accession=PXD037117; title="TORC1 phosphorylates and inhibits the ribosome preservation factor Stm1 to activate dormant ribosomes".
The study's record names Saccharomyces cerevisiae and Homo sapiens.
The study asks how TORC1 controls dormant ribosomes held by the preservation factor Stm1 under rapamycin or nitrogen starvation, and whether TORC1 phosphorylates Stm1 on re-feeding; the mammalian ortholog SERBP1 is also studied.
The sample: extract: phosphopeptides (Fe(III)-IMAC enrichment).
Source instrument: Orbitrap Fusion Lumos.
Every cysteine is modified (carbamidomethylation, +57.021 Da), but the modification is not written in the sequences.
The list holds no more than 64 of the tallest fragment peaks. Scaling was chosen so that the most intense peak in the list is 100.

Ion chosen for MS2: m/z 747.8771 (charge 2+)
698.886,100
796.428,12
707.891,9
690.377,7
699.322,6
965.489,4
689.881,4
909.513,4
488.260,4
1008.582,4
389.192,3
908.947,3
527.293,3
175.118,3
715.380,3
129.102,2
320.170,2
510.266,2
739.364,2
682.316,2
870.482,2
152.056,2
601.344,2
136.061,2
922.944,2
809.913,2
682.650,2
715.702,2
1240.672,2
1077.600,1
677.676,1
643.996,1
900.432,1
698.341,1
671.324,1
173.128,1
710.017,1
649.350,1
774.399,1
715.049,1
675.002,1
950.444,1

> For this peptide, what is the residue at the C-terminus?
That is arginine (R).

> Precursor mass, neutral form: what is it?
Subtract 1.00728 from the m/z and multiply the result by 2: 1493.740 Da.

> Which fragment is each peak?
175.118 -> y1 +R | 527.293 -> y5 | 796.428 -> y8 +PTA | 909.513 -> y9 +I | 1008.582 -> y10 +V | 320.170 -> b2 +RY | 699.322 -> b5 +S[+79.9663]VI | 510.266 -> y5-NH3 | 1077.600 -> y11-H3PO4 | 1240.672 -> y12-H3PO4 | 389.192 -> b3-H3PO4 | 488.260 -> b4-H3PO4 | 601.344 -> b5-H3PO4 | 870.482 -> b8-H3PO4 | 950.444 -> b8-H2O | 671.324 -> a5 | 698.886 -> precursor-H3PO4++ | 739.364 -> precursor-NH3++

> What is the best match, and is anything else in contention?
RYS[+79.9663]VIPTAPPSAR
Match probability: 0.99

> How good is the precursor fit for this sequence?
theoretical_mz=747.8769; error=+0.3 ppm.

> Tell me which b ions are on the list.
b2 and b5.

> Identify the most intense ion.
The identity of the m/z 698.886 peak is precursor-H3PO4++: the whole peptide after loss of phosphoric acid.

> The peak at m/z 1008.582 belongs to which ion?
The identity of the m/z 1008.582 peak is y10: the last 10 residues (VIPTAPPSAR), charge 1+.